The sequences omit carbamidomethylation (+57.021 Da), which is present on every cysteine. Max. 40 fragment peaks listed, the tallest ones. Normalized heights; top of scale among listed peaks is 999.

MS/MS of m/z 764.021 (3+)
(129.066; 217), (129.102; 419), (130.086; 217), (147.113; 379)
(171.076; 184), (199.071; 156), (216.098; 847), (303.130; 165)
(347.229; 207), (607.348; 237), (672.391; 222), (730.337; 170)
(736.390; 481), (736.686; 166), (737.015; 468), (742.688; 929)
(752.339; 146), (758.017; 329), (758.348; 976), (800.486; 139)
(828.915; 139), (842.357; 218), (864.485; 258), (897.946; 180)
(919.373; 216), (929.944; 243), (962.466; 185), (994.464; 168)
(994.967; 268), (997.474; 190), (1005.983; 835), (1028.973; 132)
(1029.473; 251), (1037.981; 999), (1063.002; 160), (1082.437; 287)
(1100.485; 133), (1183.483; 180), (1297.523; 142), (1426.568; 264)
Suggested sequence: TNSESDREYTNEKELM[Oxidation]SLK (confidence 99%)
Modifications: oxidation on M16
Matched intensity: 87%
Neutral mass: 2289.041 Da
Order not fixed by the main ion series: S5-D6, R7-E8, L15-M16, S17-L18
Fragment ions: 1037.981 (y17²⁺), 758.348 (precursor-NH3³⁺), 742.688 (precursor-CH4SO³⁺), 216.098 (b2), 1005.983 (y17-CH4SO²⁺), 736.390 (y6), 129.102 (y1-H2O), 147.113 (y1), 758.017 (precursor-H2O³⁺), 1082.437 (b9), 994.967 (y16²⁺+i), 1426.568 (b12), 864.485 (y7), 1029.473 (y17-NH3²⁺), 929.944 (y15²⁺), 607.348 (y5), 672.391 (y6-CH4SO), 842.357 (b14²⁺), 130.086 (y1-NH3), 919.373 (b8), 347.229 (y3), 962.466 (y16-CH4SO²⁺), 1183.483 (b10), 897.946 (y15-CH4SO²⁺), 730.337 (y18³⁺), 994.464 (y16²⁺), 303.130 (b3), 199.071 (b2-NH3), 1297.523 (b11), 828.915 (y13²⁺), 800.486 (y7-CH4SO), 1028.973 (y17-H2O²⁺)

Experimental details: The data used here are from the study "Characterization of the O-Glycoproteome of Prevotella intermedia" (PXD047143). organism=Prevotella intermedia ATCC 25611 = DSM 20706. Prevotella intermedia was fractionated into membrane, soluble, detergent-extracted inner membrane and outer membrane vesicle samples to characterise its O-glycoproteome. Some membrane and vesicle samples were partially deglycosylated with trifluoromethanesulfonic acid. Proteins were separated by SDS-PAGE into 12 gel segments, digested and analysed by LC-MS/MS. Sample details: strain: ATCC 25611. Cleaved with trypsin. The instrument used was Orbitrap Fusion Lumos.